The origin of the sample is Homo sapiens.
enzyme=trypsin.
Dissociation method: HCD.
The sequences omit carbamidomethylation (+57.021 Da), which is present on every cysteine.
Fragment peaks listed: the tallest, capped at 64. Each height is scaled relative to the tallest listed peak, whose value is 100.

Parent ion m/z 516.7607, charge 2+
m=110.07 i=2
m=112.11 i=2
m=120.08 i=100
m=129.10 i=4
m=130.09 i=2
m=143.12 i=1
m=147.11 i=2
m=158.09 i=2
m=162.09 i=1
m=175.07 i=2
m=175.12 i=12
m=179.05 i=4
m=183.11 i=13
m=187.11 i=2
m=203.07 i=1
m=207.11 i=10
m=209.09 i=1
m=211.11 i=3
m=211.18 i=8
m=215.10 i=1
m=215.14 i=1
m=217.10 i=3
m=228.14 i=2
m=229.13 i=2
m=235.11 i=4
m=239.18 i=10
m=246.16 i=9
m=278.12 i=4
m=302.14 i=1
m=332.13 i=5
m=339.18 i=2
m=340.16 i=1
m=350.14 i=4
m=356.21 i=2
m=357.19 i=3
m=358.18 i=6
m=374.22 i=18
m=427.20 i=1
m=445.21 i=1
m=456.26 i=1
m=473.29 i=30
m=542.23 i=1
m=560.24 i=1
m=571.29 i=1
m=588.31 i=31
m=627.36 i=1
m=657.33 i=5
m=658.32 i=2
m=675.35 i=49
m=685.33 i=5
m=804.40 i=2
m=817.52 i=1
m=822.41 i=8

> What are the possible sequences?
(pyro)-QVFSDVQAR
Reliability: firm, 99%
Runners-up: none

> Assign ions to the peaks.
120.08 = Imm-F, 158.09 = y(1)-17, 175.07 = int(SD-28), 175.12 = y(1), 183.11 = a(2), 187.11 = int(DV-28), 203.07 = int(SD), 207.11 = int(FS-28), 211.11 = b(2), 215.10 = int(DV), 217.10 = int(FS-18), 228.14 = int(VQ), 229.13 = y(2)-17, 235.11 = int(FS), 246.16 = y(2), 302.14 = int(SDV), 332.13 = int(FSD-18), 340.16 = b(3)-18, 350.14 = int(FSD), 356.21 = y(3)-18, 357.19 = y(3)-17, 358.18 = b(3), 374.22 = y(3), 427.20 = b(4)-18, 445.21 = b(4), 456.26 = y(4)-17, 473.29 = y(4), 542.23 = b(5)-18, 560.24 = b(5), 571.29 = y(5)-17, 588.31 = y(5), 657.33 = y(6)-18, 658.32 = y(6)-17, 675.35 = y(6), 804.40 = y(7)-18, 822.41 = y(7)

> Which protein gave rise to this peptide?
Dystrophin (DMD, P11532), residues 920 to 928.

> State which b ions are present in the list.
b2, b3, b4 and b5.

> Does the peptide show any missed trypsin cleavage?
Count: 0.

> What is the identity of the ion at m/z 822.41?
You are looking at y(7) at m/z 822.41, which corresponds to the last 7 residues (FSDVQAR), charge 1+.